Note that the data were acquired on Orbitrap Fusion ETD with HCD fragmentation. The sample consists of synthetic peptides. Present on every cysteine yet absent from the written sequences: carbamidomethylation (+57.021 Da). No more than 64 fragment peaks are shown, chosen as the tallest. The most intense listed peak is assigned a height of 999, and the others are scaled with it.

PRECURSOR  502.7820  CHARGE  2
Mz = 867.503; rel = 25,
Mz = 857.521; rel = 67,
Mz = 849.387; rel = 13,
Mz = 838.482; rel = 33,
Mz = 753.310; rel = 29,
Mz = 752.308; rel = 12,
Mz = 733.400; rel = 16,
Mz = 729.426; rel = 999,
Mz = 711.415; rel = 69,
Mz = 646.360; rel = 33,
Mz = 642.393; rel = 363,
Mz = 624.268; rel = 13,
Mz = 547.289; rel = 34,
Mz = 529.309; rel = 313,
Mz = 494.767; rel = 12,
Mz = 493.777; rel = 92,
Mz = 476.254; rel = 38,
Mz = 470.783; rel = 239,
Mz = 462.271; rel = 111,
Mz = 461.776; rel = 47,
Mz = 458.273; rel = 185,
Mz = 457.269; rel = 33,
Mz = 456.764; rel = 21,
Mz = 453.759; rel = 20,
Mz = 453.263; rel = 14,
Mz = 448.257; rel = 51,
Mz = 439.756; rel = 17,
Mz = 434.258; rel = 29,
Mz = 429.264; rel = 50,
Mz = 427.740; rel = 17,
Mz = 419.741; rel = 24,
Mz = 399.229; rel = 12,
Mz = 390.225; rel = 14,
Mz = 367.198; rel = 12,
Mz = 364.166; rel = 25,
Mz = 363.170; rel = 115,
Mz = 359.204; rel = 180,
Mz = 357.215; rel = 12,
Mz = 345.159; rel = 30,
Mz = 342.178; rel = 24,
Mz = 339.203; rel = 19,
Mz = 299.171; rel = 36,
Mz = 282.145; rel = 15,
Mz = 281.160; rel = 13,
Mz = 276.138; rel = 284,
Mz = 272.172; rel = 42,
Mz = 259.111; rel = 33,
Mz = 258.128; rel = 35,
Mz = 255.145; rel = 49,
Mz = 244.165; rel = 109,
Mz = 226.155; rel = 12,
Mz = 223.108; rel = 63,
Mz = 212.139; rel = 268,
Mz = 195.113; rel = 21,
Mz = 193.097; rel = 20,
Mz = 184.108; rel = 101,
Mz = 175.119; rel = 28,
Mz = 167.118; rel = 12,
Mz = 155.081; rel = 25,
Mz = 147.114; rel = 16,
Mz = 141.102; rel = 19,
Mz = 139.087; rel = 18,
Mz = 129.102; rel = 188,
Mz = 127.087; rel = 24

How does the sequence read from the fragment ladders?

Converting the precursor at m/z 502.7820 (2+) to neutral mass gives 1003.549 Da.

Beginning at water plus a proton (19.018), read the y ions from the C-terminus:
y1 175.119: +156.101 = R
y2 272.172: +97.053 = P
y3 359.204: +87.032 = S
y4 458.273: +99.069 = V
y5 529.309: +71.036 = A
y6 642.393: +113.084 = L/I
y7 729.426: +87.033 = S
y8 857.521: +128.095 = K
MH+ minus the last y ion: 147.04 = M(+15.99)

Reading from the N-terminal end, the b series starts at a proton (1.007):
b2 276.138: +275.131 = possibly F + Q, or K + M(+15.99)
b3 363.170: +87.032 = S
b4 476.254: +113.084 = L/I
b5 547.289: +71.035 = A
b6 646.360: +99.071 = V
Going from the last b ion to the whole peptide (MH+ minus water): 340.19 = a gap, not read here

The peptide that matches is M(+15.99)KSLAVSPR, with a calculated mass of 1003.548 Da. Caveat: nothing in these steps tells L from I.

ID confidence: firm
Peaks accounted for:
mz,ion
175.119,y1
212.139,b2-CH4SO
255.145,y2-NH3
258.128,b2-H2O
259.111,b2-NH3
272.172,y2
276.138,b2
299.171,b3-CH4SO
342.178,y3-NH3
345.159,b3-H2O
359.204,y3
363.170,b3
367.198,b7²⁺
429.264,y8²⁺
448.257,a4
458.273,y4
470.783,precursor-CH4SO²⁺
476.254,b4
493.777,precursor-H2O²⁺
529.309,y5
547.289,b5
642.393,y6
646.360,b6
711.415,y7-H2O
729.426,y7
857.521,y8